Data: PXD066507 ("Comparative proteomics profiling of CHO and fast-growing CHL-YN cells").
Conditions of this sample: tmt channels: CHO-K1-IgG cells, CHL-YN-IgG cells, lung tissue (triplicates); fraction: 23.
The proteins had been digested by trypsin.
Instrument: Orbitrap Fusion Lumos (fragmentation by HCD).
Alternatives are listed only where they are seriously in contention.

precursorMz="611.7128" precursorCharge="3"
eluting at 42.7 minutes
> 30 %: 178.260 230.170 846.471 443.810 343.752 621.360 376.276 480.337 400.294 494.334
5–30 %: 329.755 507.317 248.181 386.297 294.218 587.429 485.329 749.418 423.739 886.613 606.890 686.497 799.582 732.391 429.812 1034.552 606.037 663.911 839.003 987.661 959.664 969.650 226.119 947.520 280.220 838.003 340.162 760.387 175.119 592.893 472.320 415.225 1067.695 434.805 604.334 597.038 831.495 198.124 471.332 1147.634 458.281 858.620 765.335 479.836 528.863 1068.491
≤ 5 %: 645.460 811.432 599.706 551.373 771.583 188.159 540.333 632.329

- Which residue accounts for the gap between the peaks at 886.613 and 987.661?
  Observed 101.048, residue mass 101.048, matched to threonine (T).

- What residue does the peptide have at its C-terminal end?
  K (lysine).

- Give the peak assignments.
  230.170 → intact tag
846.471 → y5
443.810 → b4^2
343.752 → b2^2
621.360 → y3
376.276 → y1
400.294 → b3^2
494.334 → b5^2
507.317 → y2
294.218 → b1^2
587.429 → b1
485.329 → b5-H2O^2
749.418 → y4
423.739 → y5^2
886.613 → b4
606.890 → b7^2
686.497 → b2
799.582 → b3
732.391 → y4-NH3
1034.552 → y7
606.037 → precursor-NH3^3
663.911 → b8^2
987.661 → b5
959.664 → a5
969.650 → b5-H2O
226.119 → internal-PQ
947.520 → y6
340.162 → internal-PQN
415.225 → y5-NH3^2
1067.695 → b6-NH3
434.805 → b4-H2O^2
604.334 → y3-NH3
198.124 → internal-PQ-CO
1147.634 → y8
858.620 → a4
771.583 → a3

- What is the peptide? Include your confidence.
  (tmt)-K(tmt)VISTPQNMK(tmt) (confidence 99%)

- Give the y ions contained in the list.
  y1, y2, y3, y4, y5, y6, y7 and y8.

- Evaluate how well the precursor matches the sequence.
  The m/z should be 611.7127 in theory, so the error is +0.2 ppm.

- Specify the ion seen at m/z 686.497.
  The signal at m/z 686.497 corresponds to b2, namely the first 2 residues (KV), charge 1+.

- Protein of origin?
  DNA primase (Prim1, A0A9J7J944), residues 275 to 284.